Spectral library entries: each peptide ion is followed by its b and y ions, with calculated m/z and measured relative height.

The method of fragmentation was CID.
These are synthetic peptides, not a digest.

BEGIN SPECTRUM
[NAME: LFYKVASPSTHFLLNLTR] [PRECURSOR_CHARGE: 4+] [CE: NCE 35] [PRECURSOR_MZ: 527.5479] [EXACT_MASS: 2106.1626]
175.119 | 6 <y1>
195.129 | 3 <y3++>
252.150 | 5 <y4++>
261.160 | 76 <b2>
276.167 | 20 <y2>
308.692 | 5 <y5++>
326.197 | 7 <b5++>
338.535 | 1 <y8+++>
361.715 | 11 <b6++>
365.235 | 3 <y6++>
372.217 | 6 <y9+++>
389.251 | 26 <y3>
401.228 | 4 <y10+++>
405.231 | 20 <b7++>
411.221 | 16 <b11+++>
424.223 | 15 <b3>
433.579 | 184 <y11+++>
438.769 | 17 <y7++>
460.243 | 71 <b12+++>
462.589 | 32 <y12+++>
486.268 | 15 <y13+++>
497.274 | 19 <b9++>
497.938 | 48 <b13+++>
503.294 | 65 <y4>
507.298 | 36 <y8++>
535.633 | 7 <b14+++>
547.798 | 3 <b10++>
552.318 | 6 <b4>
557.822 | 7 <y9++>
561.990 | 26 <y15+++>
573.647 | 13 <b15+++>
601.338 | 36 <y10++>
616.327 | 999 <b11++>
616.344 | 999 <y16+++>
616.378 | 999 <y5>
645.024 | 10 <b17+++>
649.864 | 129 <y11++>
651.386 | 19 <b5>
665.367 | 298 <y17+++>
689.861 | 22 <b12++>
693.380 | 53 <y12++>
722.424 | 23 <b6>
728.899 | 18 <y13++>
729.462 | 43 <y6>
746.403 | 80 <b13++>
778.433 | 58 <y14++>
802.945 | 31 <b14++>
809.456 | 43 <b7>
842.481 | 6 <y15++>
859.967 | 29 <b15++>
876.530 | 8 <y7>
906.508 | 1 <b8>
916.509 | 1 <b16++>
993.540 | 1 <b9>
997.547 | 1 <y17++>
1013.589 | 1 <y8>
1094.588 | 1 <b10>
1231.647 | 1 <b11>
END SPECTRUM

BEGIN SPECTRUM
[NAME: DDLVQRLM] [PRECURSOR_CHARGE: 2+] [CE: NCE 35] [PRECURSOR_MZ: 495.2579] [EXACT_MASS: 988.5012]
150.058 | 64 <y1>
231.061 | 48 <b2>
263.142 | 71 <y2>
274.155 | 1 <y4++>
323.689 | 9 <y5++>
344.145 | 379 <b3>
364.190 | 56 <b6++>
380.231 | 111 <y6++>
419.243 | 235 <y3>
420.732 | 186 <b7++>
437.744 | 8 <y7++>
443.214 | 515 <b4>
547.302 | 999 <y4>
571.272 | 72 <b5>
646.370 | 420 <y5>
727.373 | 165 <b6>
759.455 | 98 <y6>
840.457 | 345 <b7>
874.482 | 1 <y7>
END SPECTRUM

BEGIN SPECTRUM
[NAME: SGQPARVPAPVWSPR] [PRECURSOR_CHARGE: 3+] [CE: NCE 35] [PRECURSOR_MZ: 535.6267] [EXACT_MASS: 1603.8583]
175.119 | 1 <y1>
180.106 | 1 <y3++>
272.172 | 4 <y2>
273.119 | 49 <b3>
273.145 | 49 <y4++>
299.159 | 2 <b6++>
348.693 | 10 <b7++>
359.204 | 21 <y3>
370.172 | 2 <b4>
371.206 | 204 <y6++>
397.219 | 14 <b8++>
406.724 | 1 <y7++>
432.738 | 71 <b9++>
455.251 | 37 <y8++>
481.264 | 58 <b10++>
504.785 | 6 <y9++>
530.799 | 2 <b11++>
545.283 | 73 <y4>
582.835 | 7 <y10++>
597.310 | 1 <b6>
618.354 | 13 <y11++>
623.838 | 26 <b12++>
644.352 | 14 <y5>
666.880 | 999 <y12++>
667.354 | 999 <b13++>
696.379 | 23 <b7>
730.910 | 6 <y13++>
741.404 | 53 <y6>
759.420 | 2 <y14++>
793.432 | 5 <b8>
812.441 | 7 <y7>
864.469 | 90 <b9>
909.494 | 10 <y8>
1008.562 | 1 <y9>
1060.590 | 2 <b11>
END SPECTRUM

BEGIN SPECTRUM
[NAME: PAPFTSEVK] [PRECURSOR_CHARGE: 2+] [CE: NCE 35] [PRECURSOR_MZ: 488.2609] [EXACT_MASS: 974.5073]
147.113 | 4 <y1>
169.097 | 166 <b2>
246.181 | 67 <y2>
266.150 | 5 <b3>
375.224 | 2 <y3>
404.216 | 694 <y7++>
413.218 | 7 <b4>
439.735 | 37 <y8++>
462.256 | 11 <y4>
514.266 | 6 <b5>
563.304 | 30 <y5>
601.298 | 2 <b6>
710.372 | 27 <y6>
730.341 | 54 <b7>
807.425 | 999 <y7>
829.409 | 12 <b8>
878.462 | 31 <y8>
END SPECTRUM